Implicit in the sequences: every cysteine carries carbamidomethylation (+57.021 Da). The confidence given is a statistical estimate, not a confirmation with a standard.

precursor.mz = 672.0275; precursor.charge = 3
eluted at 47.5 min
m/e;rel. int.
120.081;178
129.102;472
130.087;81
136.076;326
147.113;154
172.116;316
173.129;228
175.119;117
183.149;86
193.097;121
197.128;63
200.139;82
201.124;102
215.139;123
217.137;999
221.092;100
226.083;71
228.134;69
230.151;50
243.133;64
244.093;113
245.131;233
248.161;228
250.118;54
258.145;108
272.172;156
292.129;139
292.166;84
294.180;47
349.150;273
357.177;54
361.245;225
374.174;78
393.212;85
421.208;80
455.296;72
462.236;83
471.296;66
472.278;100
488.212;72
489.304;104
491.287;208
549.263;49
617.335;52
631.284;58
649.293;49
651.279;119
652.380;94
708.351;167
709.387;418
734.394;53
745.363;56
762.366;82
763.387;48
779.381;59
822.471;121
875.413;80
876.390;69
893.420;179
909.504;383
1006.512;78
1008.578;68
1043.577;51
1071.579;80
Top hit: MLENYKNLVSLGYQLTK (0.99)
PTMs: none | Molecular formula: C91H148N22O27S | Calculated monoisotopic mass: 2013.0605 Da | Mass error: +0.1 ppm | Matched intensity: 77%
Fragment assignments: 147.11 = y1+ +K, 248.16 = y2+ +T, 361.25 = y3+ +L, 489.30 = y4+ +Q, 709.39 = y6+ +GY, 822.47 = y7+ +L, 909.50 = y8+ +S, 1008.58 = y9+ +V, 245.13 = b2+ +ML, 374.17 = b3+ +E, 488.21 = b4+ +N, 651.28 = b5+ +Y, 779.38 = b6+ +K, 893.42 = b7+ +N, 1006.51 = b8+ +L, 763.39 = b13++, 129.10 = y1-H2O+, 130.09 = y1-NH3+, 230.15 = y2-H2O+, 471.30 = y4-H2O+, 472.28 = y4-NH3+, 875.41 = b7-H2O+, 876.39 = b7-NH3+, 217.14 = a2+, 173.13 = int SL-CO, 193.10 = int GY-CO, 197.13 = int LT-H2O, 200.14 = int NL-CO, 201.12 = int SL, 215.14 = int LT, 221.09 = int GY, 226.08 = int EN-H2O, 228.13 = int NL, 243.13 = int LE, 244.09 = int EN, 258.15 = int SLG, 292.13 = int YQ, 292.17 = int YK, 349.15 = int GYQ, 357.18 = int LEN, 421.21 = int SLGY, 455.30 = int KNLV, 462.24 = int LGYQ, 136.08 = Y immonium

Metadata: Experimental condition: run type: standard. Note that fragmentation was by HCD. Origin: chemical peptide synthesis.